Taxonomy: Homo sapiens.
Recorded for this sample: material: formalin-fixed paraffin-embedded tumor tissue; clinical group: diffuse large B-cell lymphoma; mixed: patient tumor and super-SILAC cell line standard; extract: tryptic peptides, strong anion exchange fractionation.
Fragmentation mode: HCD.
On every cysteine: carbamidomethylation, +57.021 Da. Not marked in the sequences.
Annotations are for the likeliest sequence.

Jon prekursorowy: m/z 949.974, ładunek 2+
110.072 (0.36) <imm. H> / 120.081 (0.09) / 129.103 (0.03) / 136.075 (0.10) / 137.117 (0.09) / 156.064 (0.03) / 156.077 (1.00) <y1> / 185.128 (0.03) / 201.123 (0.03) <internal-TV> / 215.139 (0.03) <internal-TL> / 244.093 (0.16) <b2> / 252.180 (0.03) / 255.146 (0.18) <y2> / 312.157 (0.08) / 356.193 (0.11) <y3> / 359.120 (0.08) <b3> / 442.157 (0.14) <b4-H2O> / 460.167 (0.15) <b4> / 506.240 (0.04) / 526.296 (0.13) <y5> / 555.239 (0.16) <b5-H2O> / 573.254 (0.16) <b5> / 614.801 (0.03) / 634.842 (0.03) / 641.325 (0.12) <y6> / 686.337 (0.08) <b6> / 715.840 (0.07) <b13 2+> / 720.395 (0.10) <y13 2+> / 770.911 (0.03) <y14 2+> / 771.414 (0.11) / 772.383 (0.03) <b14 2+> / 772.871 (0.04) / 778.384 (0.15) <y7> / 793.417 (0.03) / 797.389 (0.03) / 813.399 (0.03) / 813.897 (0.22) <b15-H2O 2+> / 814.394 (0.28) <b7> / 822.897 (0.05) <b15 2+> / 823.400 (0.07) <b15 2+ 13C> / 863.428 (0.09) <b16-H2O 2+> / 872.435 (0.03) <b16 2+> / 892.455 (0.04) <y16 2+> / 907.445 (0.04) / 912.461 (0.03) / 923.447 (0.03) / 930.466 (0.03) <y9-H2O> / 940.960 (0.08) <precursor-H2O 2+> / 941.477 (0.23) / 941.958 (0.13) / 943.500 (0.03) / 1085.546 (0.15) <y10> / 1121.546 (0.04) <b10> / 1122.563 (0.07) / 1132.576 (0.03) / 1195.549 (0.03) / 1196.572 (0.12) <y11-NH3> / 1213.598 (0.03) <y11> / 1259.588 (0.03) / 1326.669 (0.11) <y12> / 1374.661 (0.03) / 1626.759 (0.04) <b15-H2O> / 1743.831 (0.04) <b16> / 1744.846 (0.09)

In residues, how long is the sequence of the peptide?
17 residues.

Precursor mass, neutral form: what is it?
1897.933 Da, the result of (m/z minus 1.00728) times 2.

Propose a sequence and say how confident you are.
DQDTLIQHGIHDGLTVH
Reliability: 0.99

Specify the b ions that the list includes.
b2, b3, b4, b5, b6, b7, b10, b13, b14, b15 and b16.

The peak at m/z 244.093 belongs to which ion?
m/z 244.093 is due to b2, that is, the first 2 residues (DQ), charge 1+.

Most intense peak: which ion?
m/z 156.077 corresponds to y1, i.e. the last residue (H), charge 1+.